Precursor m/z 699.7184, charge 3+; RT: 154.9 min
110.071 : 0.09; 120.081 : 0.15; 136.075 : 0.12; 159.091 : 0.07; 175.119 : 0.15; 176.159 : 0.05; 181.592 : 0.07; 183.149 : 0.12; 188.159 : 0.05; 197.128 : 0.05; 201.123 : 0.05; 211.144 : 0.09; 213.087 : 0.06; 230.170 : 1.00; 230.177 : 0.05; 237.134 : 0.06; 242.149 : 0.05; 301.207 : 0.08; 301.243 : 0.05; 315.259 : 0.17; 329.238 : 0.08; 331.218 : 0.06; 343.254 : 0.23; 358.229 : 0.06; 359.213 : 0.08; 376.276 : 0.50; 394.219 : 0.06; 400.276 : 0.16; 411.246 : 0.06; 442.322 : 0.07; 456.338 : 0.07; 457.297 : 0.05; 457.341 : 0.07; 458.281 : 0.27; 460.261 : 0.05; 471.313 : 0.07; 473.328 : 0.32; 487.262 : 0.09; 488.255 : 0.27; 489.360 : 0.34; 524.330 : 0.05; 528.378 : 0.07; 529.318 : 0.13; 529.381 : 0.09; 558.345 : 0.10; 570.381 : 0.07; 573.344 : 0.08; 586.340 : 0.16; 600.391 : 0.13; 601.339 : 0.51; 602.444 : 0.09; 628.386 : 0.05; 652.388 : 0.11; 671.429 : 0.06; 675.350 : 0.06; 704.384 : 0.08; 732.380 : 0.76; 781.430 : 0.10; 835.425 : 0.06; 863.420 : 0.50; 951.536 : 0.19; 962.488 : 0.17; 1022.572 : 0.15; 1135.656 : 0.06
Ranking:
  [TMT6plex]-EELMMVLAGLEQLHVR [0.99]
Molecular formula: C89[13C]4H158N23[15N]O26S2
Share of listed intensity explained: 50%
Residues the ladder does not order: G9-L10, H14-V15
Explained peaks: 110.071 -> Imm-H; 175.119 -> y1; 230.170 -> whole tag; 242.149 -> int LAG; 331.218 -> a1; 359.213 -> b1; 394.219 -> y3-NH3; 411.246 -> y3; 460.261 -> a2; 488.255 -> b2; 524.330 -> y4; 573.344 -> a3; 601.339 -> b3; 652.388 -> y5; 704.384 -> a4; 732.380 -> b4; 781.430 -> y6; 835.425 -> a5; 863.420 -> b5; 951.536 -> y8; 962.488 -> b6; 1022.572 -> y9; 1135.656 -> y10

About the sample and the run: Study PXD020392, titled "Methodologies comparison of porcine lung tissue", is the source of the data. In terms of species, the sample is from Sus scrofa domesticus. Experimental condition: material: lung tissue; tmt mix: control and hydrogen sulfide inhalation lung samples; fraction: fraction 4. Digestion of the proteins employed trypsin. Recorded with HCD fragmentation (instrument: Orbitrap Fusion Lumos).